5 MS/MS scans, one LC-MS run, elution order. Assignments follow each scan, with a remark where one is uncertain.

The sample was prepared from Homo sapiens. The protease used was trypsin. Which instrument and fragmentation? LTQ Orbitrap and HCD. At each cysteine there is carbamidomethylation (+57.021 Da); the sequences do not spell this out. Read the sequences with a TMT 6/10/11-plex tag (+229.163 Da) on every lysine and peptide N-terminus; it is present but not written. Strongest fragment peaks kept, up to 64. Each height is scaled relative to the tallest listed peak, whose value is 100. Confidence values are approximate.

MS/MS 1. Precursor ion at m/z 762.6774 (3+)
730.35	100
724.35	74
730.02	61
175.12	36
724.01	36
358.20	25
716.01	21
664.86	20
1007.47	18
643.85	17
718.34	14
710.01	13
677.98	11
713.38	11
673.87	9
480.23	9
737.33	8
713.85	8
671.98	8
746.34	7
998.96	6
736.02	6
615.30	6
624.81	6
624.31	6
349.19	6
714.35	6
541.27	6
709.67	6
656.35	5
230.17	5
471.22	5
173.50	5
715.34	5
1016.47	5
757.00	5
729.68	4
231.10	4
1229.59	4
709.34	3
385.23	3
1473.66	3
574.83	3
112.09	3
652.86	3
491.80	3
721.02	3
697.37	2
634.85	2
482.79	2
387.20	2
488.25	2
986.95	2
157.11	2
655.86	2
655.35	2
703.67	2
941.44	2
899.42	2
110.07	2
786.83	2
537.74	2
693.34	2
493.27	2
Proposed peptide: ASVRGS(ph)SEEDEDARTPDR, 50%; or AS(ph)VRGSSEEDEDARTPDR, 40%; or ASVRGSS(ph)EEDEDARTPDR, 10%
Source protein: LEM domain-containing protein 2 (LEMD2, Q8NC56) | Observed mass: 2285.010 Da
Assignments, taking the likeliest candidate:
730.35	100 = prec-H3PO4 3+ M+1
724.35	74 = unassigned
730.02	61 = prec-H3PO4 3+
175.12	36 = y1
724.01	36 = unassigned
358.20	25 = y6 2+
716.01	21 = unassigned
664.86	20 = unassigned
1007.47	18 = b17-H3PO4 2+
643.85	17 = unassigned
718.34	14 = unassigned
710.01	13 = unassigned
677.98	11 = unassigned
713.38	11 = unassigned
673.87	9 = unassigned
480.23	9 = y8 2+
737.33	8 = b12-H3PO4 2+
713.85	8 = unassigned
671.98	8 = unassigned
746.34	7 = unassigned
998.96	6 = unassigned
736.02	6 = unassigned
615.30	6 = b10-H3PO4 2+
624.81	6 = unassigned
624.31	6 = unassigned
349.19	6 = y6-H2O 2+
714.35	6 = unassigned
541.27	6 = unassigned
709.67	6 = unassigned
656.35	5 = unassigned
230.17	5 = tag ion
471.22	5 = y4-NH3
173.50	5 = unassigned
715.34	5 = unassigned
1016.47	5 = unassigned
757.00	5 = prec-NH3 3+
729.68	4 = unassigned
231.10	4 = unassigned
1229.59	4 = b10-H3PO4
709.34	3 = unassigned
385.23	3 = b6-H3PO4 2+
1473.66	3 = b12-H3PO4
574.83	3 = unassigned
112.09	3 = Imm-R-NH3
652.86	3 = unassigned
491.80	3 = unassigned
721.02	3 = unassigned
697.37	2 = y6-H2O
634.85	2 = unassigned
482.79	2 = unassigned
387.20	2 = y3
488.25	2 = y4
986.95	2 = unassigned
157.11	2 = y1-H2O
655.86	2 = unassigned
655.35	2 = unassigned
703.67	2 = unassigned
941.44	2 = y8-H2O
899.42	2 = unassigned
110.07	2 = unassigned
786.83	2 = unassigned
537.74	2 = y9 2+
693.34	2 = unassigned
493.27	2 = b8-H3PO4 2+

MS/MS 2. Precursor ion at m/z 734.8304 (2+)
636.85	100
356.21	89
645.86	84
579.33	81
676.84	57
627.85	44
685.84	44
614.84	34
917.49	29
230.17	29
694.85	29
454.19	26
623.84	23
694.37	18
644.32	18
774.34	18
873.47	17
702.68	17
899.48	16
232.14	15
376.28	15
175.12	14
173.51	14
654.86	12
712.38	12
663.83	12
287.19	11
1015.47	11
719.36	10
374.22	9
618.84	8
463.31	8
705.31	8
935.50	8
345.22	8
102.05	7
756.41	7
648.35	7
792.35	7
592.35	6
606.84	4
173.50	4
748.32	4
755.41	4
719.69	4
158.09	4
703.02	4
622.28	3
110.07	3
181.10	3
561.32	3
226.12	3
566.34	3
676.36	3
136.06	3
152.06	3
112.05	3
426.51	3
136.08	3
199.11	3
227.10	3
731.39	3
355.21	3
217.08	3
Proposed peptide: GS(ph)PATS(ph)PHLGR, 95%
Formula: C53[13C]4H96N17[15N]O23P2 | Calculated monoisotopic mass: 1467.6475 Da | Precursor mass error: -0.9 ppm | Source protein: Ras and Rab interactor 1 (RIN1, Q13671) | Observed mass: 1467.646 Da
Assignments:
636.85	100 = unassigned
356.21	89 = b2-H3PO4
645.86	84 = unassigned
579.33	81 = y5
676.84	57 = unassigned
627.85	44 = unassigned
685.84	44 = prec-H3PO4 2+
614.84	34 = unassigned
917.49	29 = y9-H3PO4
230.17	29 = tag ion
694.85	29 = unassigned
454.19	26 = b2
623.84	23 = unassigned
694.37	18 = unassigned
644.32	18 = unassigned
774.34	18 = unassigned
873.47	17 = unassigned
702.68	17 = unassigned
899.48	16 = unassigned
232.14	15 = y2
376.28	15 = unassigned
175.12	14 = y1
173.51	14 = unassigned
654.86	12 = unassigned
712.38	12 = unassigned
663.83	12 = unassigned
287.19	11 = b1
1015.47	11 = y9
719.36	10 = unassigned
374.22	9 = unassigned
618.84	8 = unassigned
463.31	8 = unassigned
705.31	8 = b5-H2O
935.50	8 = unassigned
345.22	8 = y3
102.05	7 = unassigned
756.41	7 = unassigned
648.35	7 = y6-H3PO4
792.35	7 = b6-H3PO4
592.35	6 = unassigned
606.84	4 = unassigned
173.50	4 = unassigned
748.32	4 = unassigned
755.41	4 = unassigned
719.69	4 = unassigned
158.09	4 = y1-NH3
703.02	4 = unassigned
622.28	3 = b4
110.07	3 = Imm-H
181.10	3 = unassigned
561.32	3 = unassigned
226.12	3 = unassigned
566.34	3 = unassigned
676.36	3 = unassigned
136.06	3 = unassigned
152.06	3 = unassigned
112.05	3 = unassigned
426.51	3 = unassigned
136.08	3 = unassigned
199.11	3 = unassigned
227.10	3 = unassigned
731.39	3 = unassigned
355.21	3 = unassigned
217.08	3 = unassigned

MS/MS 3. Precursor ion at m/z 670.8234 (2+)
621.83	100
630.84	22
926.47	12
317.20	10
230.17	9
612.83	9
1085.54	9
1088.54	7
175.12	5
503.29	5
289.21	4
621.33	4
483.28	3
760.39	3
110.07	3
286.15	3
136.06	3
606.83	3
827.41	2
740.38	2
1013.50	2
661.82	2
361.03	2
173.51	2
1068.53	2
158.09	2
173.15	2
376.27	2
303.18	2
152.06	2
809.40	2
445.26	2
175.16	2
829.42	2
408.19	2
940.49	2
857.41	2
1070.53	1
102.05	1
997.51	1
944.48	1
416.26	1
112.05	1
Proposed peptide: SPS(ph)QESIGAR, 90%; or S(ph)PSQESIGAR, 5%
Formula: C49[13C]4H91N15[15N]O22P | Calculated monoisotopic mass: 1339.6336 Da | Precursor mass error: -1.0 ppm | Source protein: Caskin-2 (CASKIN2, Q8WXE0) | Observed mass: 1339.632 Da
Assignments, taking the likeliest candidate:
621.83	100 = prec-H3PO4 2+
630.84	22 = unassigned
926.47	12 = y9-H3PO4
317.20	10 = b1
230.17	9 = tag ion
612.83	9 = unassigned
1085.54	9 = unassigned
1088.54	7 = unassigned
175.12	5 = y1
503.29	5 = y5
289.21	4 = a1
621.33	4 = unassigned
483.28	3 = b3-H3PO4
760.39	3 = y7
110.07	3 = unassigned
286.15	3 = y3-NH3
136.06	3 = unassigned
606.83	3 = unassigned
827.41	2 = b6-H3PO4
740.38	2 = b5-H3PO4
1013.50	2 = unassigned
661.82	2 = prec-H2O 2+
361.03	2 = unassigned
173.51	2 = unassigned
1068.53	2 = unassigned
158.09	2 = y1-NH3
173.15	2 = unassigned
376.27	2 = unassigned
303.18	2 = y3
152.06	2 = unassigned
809.40	2 = unassigned
445.26	2 = unassigned
175.16	2 = unassigned
829.42	2 = y8-H3PO4
408.19	2 = unassigned
940.49	2 = b7-H3PO4
857.41	2 = unassigned
1070.53	1 = unassigned
102.05	1 = Imm-E
997.51	1 = b8-H3PO4
944.48	1 = unassigned
416.26	1 = y4
112.05	1 = unassigned

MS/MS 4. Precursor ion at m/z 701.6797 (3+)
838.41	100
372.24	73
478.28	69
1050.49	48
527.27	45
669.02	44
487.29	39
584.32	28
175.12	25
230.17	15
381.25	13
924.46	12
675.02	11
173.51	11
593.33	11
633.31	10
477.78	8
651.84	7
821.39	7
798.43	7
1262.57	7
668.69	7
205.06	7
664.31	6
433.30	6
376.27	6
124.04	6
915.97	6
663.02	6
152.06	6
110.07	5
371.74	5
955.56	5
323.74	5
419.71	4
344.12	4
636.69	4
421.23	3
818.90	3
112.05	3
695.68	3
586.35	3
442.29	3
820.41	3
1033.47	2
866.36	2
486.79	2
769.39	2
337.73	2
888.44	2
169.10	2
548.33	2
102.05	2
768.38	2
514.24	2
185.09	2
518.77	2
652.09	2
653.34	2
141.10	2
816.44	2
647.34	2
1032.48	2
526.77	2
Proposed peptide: SKS(ph)PDPDPNLSHDR, 85%
Formula: C80[13C]8H142N23[15N]2O32P | Calculated monoisotopic mass: 2102.0199 Da | Precursor mass error: -1.3 ppm | Source protein: Synaptopodin-2 (SYNPO2, Q9UMS6) | Observed mass: 2102.017 Da
Assignments:
838.41	100 = y7
372.24	73 = b3-H3PO4 2+
478.28	69 = b5-H3PO4 2+
1050.49	48 = y9
527.27	45 = b5 2+
669.02	44 = prec-H3PO4 3+
487.29	39 = unassigned
584.32	28 = b7-H3PO4 2+
175.12	25 = y1
230.17	15 = tag ion
381.25	13 = unassigned
924.46	12 = unassigned
675.02	11 = unassigned
173.51	11 = unassigned
593.33	11 = unassigned
633.31	10 = b7 2+
477.78	8 = unassigned
651.84	7 = unassigned
821.39	7 = y7-NH3
798.43	7 = unassigned
1262.57	7 = y11
668.69	7 = unassigned
205.06	7 = unassigned
664.31	6 = internal PNLSHD
433.30	6 = unassigned
376.27	6 = unassigned
124.04	6 = unassigned
915.97	6 = b13-H3PO4 2+
663.02	6 = unassigned
152.06	6 = unassigned
110.07	5 = Imm-H
371.74	5 = unassigned
955.56	5 = b5-H3PO4
323.74	5 = unassigned
419.71	4 = y7 2+
344.12	4 = unassigned
636.69	4 = unassigned
421.23	3 = b3 2+
818.90	3 = unassigned
112.05	3 = unassigned
695.68	3 = prec-H2O 3+
586.35	3 = unassigned
442.29	3 = unassigned
820.41	3 = y7-H2O
1033.47	2 = y9-NH3
866.36	2 = unassigned
486.79	2 = unassigned
769.39	2 = unassigned
337.73	2 = b2 2+
888.44	2 = unassigned
169.10	2 = unassigned
548.33	2 = unassigned
102.05	2 = unassigned
768.38	2 = unassigned
514.24	2 = y4
185.09	2 = unassigned
518.77	2 = unassigned
652.09	2 = unassigned
653.34	2 = unassigned
141.10	2 = unassigned
816.44	2 = unassigned
647.34	2 = unassigned
1032.48	2 = y9-H2O
526.77	2 = unassigned

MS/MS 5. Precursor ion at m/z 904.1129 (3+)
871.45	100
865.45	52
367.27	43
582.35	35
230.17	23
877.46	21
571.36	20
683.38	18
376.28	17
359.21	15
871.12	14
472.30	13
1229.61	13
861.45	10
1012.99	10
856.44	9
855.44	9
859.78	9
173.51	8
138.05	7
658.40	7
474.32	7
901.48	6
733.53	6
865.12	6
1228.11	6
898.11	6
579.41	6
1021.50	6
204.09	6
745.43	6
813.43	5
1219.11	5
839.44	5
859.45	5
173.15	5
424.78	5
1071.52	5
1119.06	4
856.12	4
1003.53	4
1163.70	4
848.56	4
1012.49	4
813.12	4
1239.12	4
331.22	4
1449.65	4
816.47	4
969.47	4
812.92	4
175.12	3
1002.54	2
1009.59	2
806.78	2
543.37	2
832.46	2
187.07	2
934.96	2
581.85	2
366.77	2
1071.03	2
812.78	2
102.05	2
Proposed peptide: ELVSSSS(ph)SGSDSDSEVDKK, 85%; or ELVSSS(ph)SSGSDSDSEVDKK, 10%; or ELVSSSSS(ph)GSDSDSEVDKK, 5%
Formula: C100[13C]12H188N24[15N]3O47P | Calculated monoisotopic mass: 2709.3202 Da | Precursor mass error: -1.2 ppm | Source protein: Activated RNA polymerase II transcriptional coactivator p15 (SUB1, P53999) | Observed mass: 2709.317 Da
Assignments, taking the likeliest candidate:
871.45	100 = prec-H3PO4 3+
865.45	52 = unassigned
367.27	43 = y2 2+
582.35	35 = y6 2+
230.17	23 = tag ion
877.46	21 = unassigned
571.36	20 = b3
683.38	18 = y8 2+
376.28	17 = y1
359.21	15 = b1
871.12	14 = unassigned
472.30	13 = b2
1229.61	13 = unassigned
861.45	10 = unassigned
1012.99	10 = unassigned
856.44	9 = y12 2+
855.44	9 = unassigned
859.78	9 = unassigned
173.51	8 = unassigned
138.05	7 = unassigned
658.40	7 = b4
474.32	7 = y4 2+
901.48	6 = b7-H3PO4
733.53	6 = y2
865.12	6 = unassigned
1228.11	6 = unassigned
898.11	6 = prec-H2O 3+
579.41	6 = unassigned
1021.50	6 = y16-H3PO4 2+
204.09	6 = unassigned
745.43	6 = b5
813.43	5 = y11 2+ M+1
1219.11	5 = unassigned
839.44	5 = unassigned
859.45	5 = unassigned
173.15	5 = unassigned
424.78	5 = y3 2+
1071.52	5 = y17-H3PO4 2+ M+1
1119.06	4 = unassigned
856.12	4 = unassigned
1003.53	4 = unassigned
1163.70	4 = y6
848.56	4 = y3
1012.49	4 = unassigned
813.12	4 = unassigned
1239.12	4 = unassigned
331.22	4 = a1
1449.65	4 = b13-H3PO4
816.47	4 = unassigned
969.47	4 = unassigned
812.92	4 = y11 2+
175.12	3 = unassigned
1002.54	2 = unassigned
1009.59	2 = unassigned
806.78	2 = unassigned
543.37	2 = a3
832.46	2 = b6
187.07	2 = unassigned
934.96	2 = unassigned
581.85	2 = unassigned
366.77	2 = unassigned
1071.03	2 = y17-H3PO4 2+
812.78	2 = unassigned
102.05	2 = Imm-E